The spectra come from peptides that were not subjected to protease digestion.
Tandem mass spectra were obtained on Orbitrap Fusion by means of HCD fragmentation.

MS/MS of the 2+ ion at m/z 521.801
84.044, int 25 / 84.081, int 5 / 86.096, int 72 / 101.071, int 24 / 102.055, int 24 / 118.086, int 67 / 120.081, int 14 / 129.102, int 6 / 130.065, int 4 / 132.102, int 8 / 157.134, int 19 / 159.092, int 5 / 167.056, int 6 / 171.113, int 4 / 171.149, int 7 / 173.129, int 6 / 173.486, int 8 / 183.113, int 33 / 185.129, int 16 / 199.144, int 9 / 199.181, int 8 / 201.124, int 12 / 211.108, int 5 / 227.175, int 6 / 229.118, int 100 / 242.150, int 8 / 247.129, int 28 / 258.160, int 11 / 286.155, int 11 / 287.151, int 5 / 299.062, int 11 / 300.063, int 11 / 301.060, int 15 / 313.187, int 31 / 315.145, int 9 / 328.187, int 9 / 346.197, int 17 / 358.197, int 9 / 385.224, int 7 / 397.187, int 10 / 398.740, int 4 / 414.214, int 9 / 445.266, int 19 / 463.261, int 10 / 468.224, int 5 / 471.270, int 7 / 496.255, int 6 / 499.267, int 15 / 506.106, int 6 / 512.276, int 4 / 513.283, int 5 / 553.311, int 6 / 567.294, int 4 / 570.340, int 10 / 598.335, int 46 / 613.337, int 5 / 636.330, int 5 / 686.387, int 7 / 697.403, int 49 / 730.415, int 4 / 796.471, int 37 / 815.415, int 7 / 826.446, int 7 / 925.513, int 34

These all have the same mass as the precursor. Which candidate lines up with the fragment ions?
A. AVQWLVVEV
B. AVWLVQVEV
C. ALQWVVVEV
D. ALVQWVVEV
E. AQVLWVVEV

It's C: ALQWVVVEV. Ion types: b and y; matched: 9 for A, 7 for B, 12 for C, 9 for D and 8 for E.

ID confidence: 99%
Identified fragments: imm(E-H2O) 84.044; imm(L/I) 86.096; imm(Q) 101.071; imm(E) 102.055; y1 118.086; a2 157.134; imm(W) 159.092; int VV-CO 171.149; b2 185.129; int VV 199.144; y2-H2O 229.118; int LQ 242.150; y2 247.129; int WV-CO 258.160; int WV 286.155; int QW-CO 287.151; b3 313.187; int QW 315.145; y3-H2O 328.187; y3 346.197; int WVV 385.224; int QWV 414.214; y4 445.266; a4 471.270; b4 499.267; parent-NH3++ 513.283; a5 570.340; b5 598.335; b6 697.403; y6 730.415; b7 796.471; b8 925.513